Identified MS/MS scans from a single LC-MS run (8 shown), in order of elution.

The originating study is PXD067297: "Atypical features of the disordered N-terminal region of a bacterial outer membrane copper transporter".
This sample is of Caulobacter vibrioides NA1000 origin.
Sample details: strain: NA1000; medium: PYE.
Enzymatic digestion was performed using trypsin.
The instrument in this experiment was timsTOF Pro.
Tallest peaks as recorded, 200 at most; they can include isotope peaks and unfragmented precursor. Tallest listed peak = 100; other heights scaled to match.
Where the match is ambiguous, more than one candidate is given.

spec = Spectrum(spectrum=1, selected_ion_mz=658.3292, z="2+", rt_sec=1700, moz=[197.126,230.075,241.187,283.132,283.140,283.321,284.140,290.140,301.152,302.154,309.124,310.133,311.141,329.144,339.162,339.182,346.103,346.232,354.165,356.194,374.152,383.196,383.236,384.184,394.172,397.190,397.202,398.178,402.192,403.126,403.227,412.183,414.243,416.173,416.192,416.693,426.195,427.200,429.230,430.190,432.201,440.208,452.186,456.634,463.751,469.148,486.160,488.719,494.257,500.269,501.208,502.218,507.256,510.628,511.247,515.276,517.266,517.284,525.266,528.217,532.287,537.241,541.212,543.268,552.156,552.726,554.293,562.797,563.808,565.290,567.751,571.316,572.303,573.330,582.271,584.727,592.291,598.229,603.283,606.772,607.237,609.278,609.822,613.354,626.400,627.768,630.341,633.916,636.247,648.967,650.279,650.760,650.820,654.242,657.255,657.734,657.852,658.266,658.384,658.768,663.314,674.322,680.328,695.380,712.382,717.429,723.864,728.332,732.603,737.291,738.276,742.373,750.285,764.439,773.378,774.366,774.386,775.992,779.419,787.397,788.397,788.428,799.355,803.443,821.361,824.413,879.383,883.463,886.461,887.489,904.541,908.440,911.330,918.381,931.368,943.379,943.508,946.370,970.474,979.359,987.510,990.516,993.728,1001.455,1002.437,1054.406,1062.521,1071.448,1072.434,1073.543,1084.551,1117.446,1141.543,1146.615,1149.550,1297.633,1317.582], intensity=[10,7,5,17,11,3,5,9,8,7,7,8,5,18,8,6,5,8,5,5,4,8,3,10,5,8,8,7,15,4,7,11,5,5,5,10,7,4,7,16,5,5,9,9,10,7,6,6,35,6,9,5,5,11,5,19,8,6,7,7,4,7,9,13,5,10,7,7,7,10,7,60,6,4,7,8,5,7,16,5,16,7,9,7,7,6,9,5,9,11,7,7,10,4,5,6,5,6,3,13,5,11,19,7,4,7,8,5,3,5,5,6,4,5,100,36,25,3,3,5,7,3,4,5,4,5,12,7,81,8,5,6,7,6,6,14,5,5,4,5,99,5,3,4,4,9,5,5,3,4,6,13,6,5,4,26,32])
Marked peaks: b3 230.075, y2 290.140, b4 329.144, y3 403.227, b5-18 412.183, int(VTID) 429.230, b5 430.190, y9^2 494.257, b6-18 525.266, b6 543.268, y5-17 554.293, y5 571.316, y11^2 572.303, y7 773.378, y7 isotope 774.386, y8 886.461, y9-17 970.474, y9 987.510, b12 1141.543
Candidate: GDGVTIDSPAIDR (very strong)
Theoretical neutral mass: 1314.6416 Da | Backbone bonds with an ion: 9 of 12 | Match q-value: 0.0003 | Source protein: Endopygalactorunase (CCNA_00608, A0A0H3C448)
Probably co-isolated: ELEGVLAGEGQGR (2+, m/z 657.83): y6 603.283, y7 674.322, b7 712.382, y8 787.397

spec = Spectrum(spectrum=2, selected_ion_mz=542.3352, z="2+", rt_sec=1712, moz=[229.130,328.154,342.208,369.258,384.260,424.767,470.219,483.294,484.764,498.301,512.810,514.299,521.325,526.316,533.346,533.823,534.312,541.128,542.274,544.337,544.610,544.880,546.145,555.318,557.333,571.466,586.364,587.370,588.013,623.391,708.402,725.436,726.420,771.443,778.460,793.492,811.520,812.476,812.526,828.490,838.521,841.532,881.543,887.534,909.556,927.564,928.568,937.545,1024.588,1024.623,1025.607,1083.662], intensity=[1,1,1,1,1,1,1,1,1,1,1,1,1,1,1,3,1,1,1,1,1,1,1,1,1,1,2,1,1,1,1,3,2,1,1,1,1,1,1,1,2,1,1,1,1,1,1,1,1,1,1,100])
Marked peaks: y2-17 229.130, b3 369.258, b4 498.301, prec-17^2 533.823, b5 555.318, y6 586.364, y6 isotope 587.370, b7-17 708.402, b7 725.436, y8 828.490, b8 838.521, b9 909.556, y9 927.564, y9 isotope 928.568, prec 1083.662
Candidate: RVLEGLGLAR (strong)
Theoretical neutral mass: 1082.6560 Da | Backbone bonds with an ion: 8 of 9 | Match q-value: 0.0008 | Source protein: RNA-binding protein, YlxR family (CCNA_00042, A0A0H3C2L2)

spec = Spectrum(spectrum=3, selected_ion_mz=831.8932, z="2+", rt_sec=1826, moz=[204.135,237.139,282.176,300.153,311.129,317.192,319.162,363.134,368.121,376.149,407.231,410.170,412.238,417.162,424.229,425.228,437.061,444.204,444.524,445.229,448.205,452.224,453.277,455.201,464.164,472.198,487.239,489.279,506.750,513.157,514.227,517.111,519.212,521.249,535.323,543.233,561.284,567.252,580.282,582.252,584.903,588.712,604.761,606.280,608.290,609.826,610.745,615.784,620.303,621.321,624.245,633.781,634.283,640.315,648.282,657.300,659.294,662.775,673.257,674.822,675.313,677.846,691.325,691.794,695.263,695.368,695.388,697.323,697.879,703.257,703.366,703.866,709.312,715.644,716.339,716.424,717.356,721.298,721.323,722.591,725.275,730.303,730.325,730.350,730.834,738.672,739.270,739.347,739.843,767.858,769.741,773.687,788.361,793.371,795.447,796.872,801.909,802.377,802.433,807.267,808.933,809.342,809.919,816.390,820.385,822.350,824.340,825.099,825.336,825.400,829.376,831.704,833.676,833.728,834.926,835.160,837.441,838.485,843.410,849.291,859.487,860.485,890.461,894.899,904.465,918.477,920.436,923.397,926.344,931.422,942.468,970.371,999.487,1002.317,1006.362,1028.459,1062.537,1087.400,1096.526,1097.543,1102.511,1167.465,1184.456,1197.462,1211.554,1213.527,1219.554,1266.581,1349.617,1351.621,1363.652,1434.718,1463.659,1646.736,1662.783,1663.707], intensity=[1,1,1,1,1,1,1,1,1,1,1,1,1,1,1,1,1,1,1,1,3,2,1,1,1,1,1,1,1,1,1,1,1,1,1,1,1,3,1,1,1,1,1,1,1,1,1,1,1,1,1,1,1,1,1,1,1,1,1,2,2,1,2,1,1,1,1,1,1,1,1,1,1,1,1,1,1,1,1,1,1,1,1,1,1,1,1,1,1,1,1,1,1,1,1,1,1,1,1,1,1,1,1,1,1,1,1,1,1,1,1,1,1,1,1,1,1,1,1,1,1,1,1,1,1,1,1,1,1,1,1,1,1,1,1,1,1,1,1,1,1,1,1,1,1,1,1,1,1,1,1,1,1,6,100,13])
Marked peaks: y2 204.135, y3 319.162, a4 424.229, y4 448.205, b4 452.224, b9-17^2 543.233, y5 561.284, b5 567.252, y10^2 606.280, b10^2 608.290, y11^2 674.822, y6 721.323, b6 730.325, y7-18 802.377, y7 820.385, b7-18 825.400, b7 843.410, b8 942.468, y9 1096.526, b9 1102.511, y10 1211.554, prec 1662.783
Candidate: SVQHDYIVC(+57.02)LEDGK (strong)
Theoretical neutral mass: 1661.7719 Da | Backbone bonds with an ion: 10 of 13 | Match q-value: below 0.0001 | Source protein: ROS/MUCR transcriptional regulator (CCNA_01418, A0A0H3C7B0)

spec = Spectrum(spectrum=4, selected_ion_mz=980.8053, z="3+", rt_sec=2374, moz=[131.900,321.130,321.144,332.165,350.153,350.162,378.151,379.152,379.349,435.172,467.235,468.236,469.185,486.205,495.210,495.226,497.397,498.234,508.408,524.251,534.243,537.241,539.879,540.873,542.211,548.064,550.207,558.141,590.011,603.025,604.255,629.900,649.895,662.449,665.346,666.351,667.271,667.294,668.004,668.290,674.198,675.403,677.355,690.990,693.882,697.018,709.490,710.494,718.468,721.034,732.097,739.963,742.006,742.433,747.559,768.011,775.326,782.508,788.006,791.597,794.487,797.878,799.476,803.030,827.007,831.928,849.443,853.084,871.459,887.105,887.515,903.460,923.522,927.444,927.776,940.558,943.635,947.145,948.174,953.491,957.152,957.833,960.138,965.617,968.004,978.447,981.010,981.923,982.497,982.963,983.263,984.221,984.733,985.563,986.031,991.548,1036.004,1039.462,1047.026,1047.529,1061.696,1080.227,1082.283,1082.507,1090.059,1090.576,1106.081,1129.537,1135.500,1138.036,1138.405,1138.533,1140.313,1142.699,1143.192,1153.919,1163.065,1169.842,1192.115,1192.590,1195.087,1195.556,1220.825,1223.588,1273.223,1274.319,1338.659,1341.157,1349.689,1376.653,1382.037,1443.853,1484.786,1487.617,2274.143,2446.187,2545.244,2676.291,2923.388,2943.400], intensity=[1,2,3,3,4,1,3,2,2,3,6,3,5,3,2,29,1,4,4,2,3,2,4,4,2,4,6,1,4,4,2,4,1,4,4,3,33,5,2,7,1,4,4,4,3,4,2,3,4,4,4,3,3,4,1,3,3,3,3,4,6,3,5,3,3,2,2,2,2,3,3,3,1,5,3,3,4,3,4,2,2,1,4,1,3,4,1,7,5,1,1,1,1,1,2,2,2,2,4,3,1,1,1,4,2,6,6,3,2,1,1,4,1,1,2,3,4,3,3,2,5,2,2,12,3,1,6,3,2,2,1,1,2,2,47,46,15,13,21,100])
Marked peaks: int(TMV) 332.165, b3-18 378.151, a4 467.235, a4 isotope 468.236, b4 495.226, b5-18 534.243, int(FEIM(+15.99)) 537.241, y12^2 665.346, b6 667.271, y16-64^2 871.459, y16^2 903.460, y9-17 923.522, b11 1135.500, y22^2 1195.087, y23^2 1223.588, y25^2 1338.659, y21 2274.143, y23 2446.187, y24 2545.244, y25 2676.291
Candidate: YTMVGDPSGQVTNNFEIM(+15.99)RPGVGLADR (strong)
Theoretical neutral mass: 2939.3906 Da | Backbone bonds with an ion: 7 of 26 | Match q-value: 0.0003 | Source protein: Alkyl hydroperoxide reductase C (CCNA_03012, A0A0H3CDP2)

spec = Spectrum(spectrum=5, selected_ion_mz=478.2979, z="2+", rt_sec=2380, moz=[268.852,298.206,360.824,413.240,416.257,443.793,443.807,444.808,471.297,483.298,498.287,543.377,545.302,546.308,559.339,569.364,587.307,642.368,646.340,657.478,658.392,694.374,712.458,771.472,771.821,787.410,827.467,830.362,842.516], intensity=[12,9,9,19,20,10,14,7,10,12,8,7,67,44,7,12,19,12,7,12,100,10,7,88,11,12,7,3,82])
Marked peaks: y8-17^2 413.240, y4 416.257, y5 545.302, y5 isotope 546.308, y6 658.392, y7 771.472, y8 842.516
Candidate: IALLEAVAR (very strong)
Theoretical neutral mass: 954.5862 Da | Backbone bonds with an ion: 5 of 8 | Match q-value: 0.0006 | Source protein: Molybdenum-pterin binding protein mopB (mopB, A0A0H3C3B5)

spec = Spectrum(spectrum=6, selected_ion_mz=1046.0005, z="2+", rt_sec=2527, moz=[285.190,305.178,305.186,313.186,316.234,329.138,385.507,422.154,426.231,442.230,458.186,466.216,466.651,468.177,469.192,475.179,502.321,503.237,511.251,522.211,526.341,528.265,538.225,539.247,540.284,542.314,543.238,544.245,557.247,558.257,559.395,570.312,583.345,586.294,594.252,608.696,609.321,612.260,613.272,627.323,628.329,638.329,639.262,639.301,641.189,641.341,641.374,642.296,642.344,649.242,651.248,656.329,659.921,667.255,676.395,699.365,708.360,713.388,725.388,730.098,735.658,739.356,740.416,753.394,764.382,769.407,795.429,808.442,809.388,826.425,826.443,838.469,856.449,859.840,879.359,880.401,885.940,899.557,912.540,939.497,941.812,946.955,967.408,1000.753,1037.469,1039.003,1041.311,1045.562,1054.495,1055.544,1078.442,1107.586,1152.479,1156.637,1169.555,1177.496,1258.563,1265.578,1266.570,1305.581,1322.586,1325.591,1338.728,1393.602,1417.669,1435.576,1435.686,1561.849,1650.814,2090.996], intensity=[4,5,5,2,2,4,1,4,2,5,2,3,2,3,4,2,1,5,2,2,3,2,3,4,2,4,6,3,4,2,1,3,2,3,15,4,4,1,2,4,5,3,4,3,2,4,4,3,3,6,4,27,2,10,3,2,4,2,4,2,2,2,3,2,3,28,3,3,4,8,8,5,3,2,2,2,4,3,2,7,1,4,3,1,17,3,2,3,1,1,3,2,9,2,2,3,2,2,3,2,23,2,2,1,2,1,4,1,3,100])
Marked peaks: a3 285.190, y3 305.178, b3 313.186, b4 442.230, b5-18 539.247, b5 557.247, y5 594.252, a6 628.329, b6-17 639.301, b6 656.329, b7 769.407, b8-17 809.388, b8 826.425, b9 939.497, y10 1037.469, b11-18 1107.586, y11 1152.479, y12 1265.578, y13-17 1305.581, y13 1322.586, y14-18 1417.669, y14 1435.686, prec 2090.996
Candidate: AQIEDVIGLDASDAVEC(+57.02)SAK (very strong)
Theoretical neutral mass: 2089.9838 Da | Backbone bonds with an ion: 10 of 19 | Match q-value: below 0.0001 | Source protein: Elongation factor 4 (lepA, B8H2Z7)

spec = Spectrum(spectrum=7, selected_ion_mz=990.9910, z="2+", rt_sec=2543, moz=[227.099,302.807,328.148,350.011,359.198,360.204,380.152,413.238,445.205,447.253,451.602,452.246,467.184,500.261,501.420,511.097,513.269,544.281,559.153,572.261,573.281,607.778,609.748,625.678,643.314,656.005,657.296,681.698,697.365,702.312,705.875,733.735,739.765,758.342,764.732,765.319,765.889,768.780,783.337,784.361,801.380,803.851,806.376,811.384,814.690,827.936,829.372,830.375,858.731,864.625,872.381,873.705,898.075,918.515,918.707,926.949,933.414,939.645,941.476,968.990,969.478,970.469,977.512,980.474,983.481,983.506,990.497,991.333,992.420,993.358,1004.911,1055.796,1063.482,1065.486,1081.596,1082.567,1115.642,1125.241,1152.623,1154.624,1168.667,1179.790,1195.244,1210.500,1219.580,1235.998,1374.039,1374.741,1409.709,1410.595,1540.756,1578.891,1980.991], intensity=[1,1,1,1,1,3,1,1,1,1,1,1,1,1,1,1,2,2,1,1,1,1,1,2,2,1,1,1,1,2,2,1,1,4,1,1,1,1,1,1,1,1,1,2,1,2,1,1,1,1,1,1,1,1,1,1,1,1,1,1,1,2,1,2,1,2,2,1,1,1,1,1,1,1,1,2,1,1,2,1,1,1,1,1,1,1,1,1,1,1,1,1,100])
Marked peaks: b3 328.148, y3 359.198, b6 643.314, b7 758.342, a8 801.380, b8 829.372, y8 918.515, b10 1063.482, y9 1081.596, y10 1152.623, y13 1409.709, y14 1540.756, prec 1980.991
Candidate: TPEIMADAAYGIFNKPSR (strong)
Theoretical neutral mass: 1979.9775 Da | Backbone bonds with an ion: 9 of 17 | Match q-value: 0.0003 | Source protein: Short chain dehydrogenase (CCNA_00405, A0A0H3C4I2)

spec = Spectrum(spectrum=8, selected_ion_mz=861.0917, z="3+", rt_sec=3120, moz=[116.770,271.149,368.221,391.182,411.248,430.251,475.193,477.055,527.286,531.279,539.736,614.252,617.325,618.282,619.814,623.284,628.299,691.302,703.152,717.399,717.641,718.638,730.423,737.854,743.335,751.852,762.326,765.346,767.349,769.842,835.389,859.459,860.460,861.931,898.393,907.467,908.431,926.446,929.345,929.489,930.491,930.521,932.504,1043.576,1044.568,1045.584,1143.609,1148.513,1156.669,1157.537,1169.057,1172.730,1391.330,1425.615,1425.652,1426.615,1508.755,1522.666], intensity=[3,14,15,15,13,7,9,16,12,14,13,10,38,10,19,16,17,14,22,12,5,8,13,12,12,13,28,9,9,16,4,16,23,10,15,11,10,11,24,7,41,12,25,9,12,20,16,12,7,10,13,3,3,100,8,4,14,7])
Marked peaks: y5 617.325, y12^2 717.399, y6 730.423, y7 859.459, y8 930.491, y9 1043.576, b12 1148.513, y10 1156.669, b14 1425.615, b14 isotope 1426.615
Candidate: VFGPGGM(+15.99)TQDAANYLLAEINVQEK (strong)
Theoretical neutral mass: 2580.2530 Da | Backbone bonds with an ion: 7 of 23 | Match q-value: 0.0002 | Source protein: TonB-dependent outer membrane receptor ChvT (chvT, A0A0H3CCA6)